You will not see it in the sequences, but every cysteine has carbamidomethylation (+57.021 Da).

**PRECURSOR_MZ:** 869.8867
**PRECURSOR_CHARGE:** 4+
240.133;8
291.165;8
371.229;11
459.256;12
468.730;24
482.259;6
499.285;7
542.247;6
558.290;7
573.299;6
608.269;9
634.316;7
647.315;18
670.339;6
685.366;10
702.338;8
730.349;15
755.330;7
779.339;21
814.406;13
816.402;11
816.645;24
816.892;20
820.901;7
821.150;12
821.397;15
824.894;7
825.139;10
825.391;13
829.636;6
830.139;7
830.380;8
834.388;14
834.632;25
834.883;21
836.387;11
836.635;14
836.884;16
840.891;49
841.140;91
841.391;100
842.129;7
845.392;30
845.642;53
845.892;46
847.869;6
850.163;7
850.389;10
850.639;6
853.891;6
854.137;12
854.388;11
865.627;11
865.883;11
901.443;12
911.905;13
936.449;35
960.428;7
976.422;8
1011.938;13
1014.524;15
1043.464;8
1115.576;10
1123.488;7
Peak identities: 291.165: y3, 459.256: y5, 573.299: y6, 702.338: y7, 936.449: y9, 468.730: y9 2+, 542.247: y10 2+, 647.315: y12 2+, 779.339: y14 2+, 847.869: y15 2+, 911.905: y17 2+, 608.269: y17 3+, 976.422: y18 2+, 1011.938: y19 2+, 371.229: b3, 499.285: b4, 685.366: b5, 814.406: b6, 901.443: b7, 1014.524: b8, 1115.576: b9, 558.290: b9 2+, 960.428: b17 2+, 821.397: y8-H2O, 730.349: y14-H3PO4 2+, 240.133: b2-H2O, 482.259: b4-NH3, 1043.464: b19-H3PO4 2+, 845.392: prec-H3PO4 4+, 853.891: prec-CH4SO 4+, 865.627: prec-NH3 4+, 845.642: prec-H3PO4 4+ isotope, 845.892: prec-H3PO4 4+ 2nd isotope, 854.137: prec-CH4SO 4+ isotope, 854.388: prec-CH4SO 4+ 2nd isotope, 865.883: prec-NH3 4+ isotope
Best hit: KEIQWESLTTS[+79.9663]AAEGAHPS[+79.9663]PLM[+15.9949]PHENPASGK (50%); or KEIQWESLTT[+79.9663]SAAEGAHPS[+79.9663]PLM[+15.9949]PHENPASGK (45%)
The fragments leave the site open.
From protein: G-protein coupled receptor 143 (GPR143, P51810)
Location: 325-355
Species: Homo sapiens

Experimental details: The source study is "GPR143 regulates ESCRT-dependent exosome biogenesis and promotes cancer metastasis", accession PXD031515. Material from Homo sapiens was analysed. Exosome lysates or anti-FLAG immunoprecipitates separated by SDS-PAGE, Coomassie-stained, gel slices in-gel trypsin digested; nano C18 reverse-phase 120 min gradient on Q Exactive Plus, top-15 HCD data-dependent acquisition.